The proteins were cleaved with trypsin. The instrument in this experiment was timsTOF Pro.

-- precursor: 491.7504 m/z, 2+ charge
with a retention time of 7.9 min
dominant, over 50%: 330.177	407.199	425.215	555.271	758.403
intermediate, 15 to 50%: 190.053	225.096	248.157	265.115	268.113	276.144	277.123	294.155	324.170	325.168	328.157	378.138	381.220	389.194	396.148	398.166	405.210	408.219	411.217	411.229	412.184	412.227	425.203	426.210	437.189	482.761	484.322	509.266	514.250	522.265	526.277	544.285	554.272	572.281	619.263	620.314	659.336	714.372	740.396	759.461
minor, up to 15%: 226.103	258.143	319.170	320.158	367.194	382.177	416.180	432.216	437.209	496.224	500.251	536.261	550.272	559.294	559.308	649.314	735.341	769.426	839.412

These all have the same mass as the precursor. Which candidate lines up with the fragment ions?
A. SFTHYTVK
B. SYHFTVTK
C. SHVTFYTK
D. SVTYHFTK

C, that is, SHVTFYTK. Matched b and y ions by option: 0 for A, 2 for B, 10 for C and 2 for D.

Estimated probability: 95%
Assignments: b2 = 225.096, y2 = 248.157, b3 = 324.170, y5++ = 330.177, b4-H2O = 407.199, y3 = 411.229, int(TFY) = 412.184, b4 = 425.215, a5 = 544.285, b5-H2O = 554.272, b5 = 572.281, y5 = 659.336, b6 = 735.341, y6-H2O = 740.396, y6 = 758.403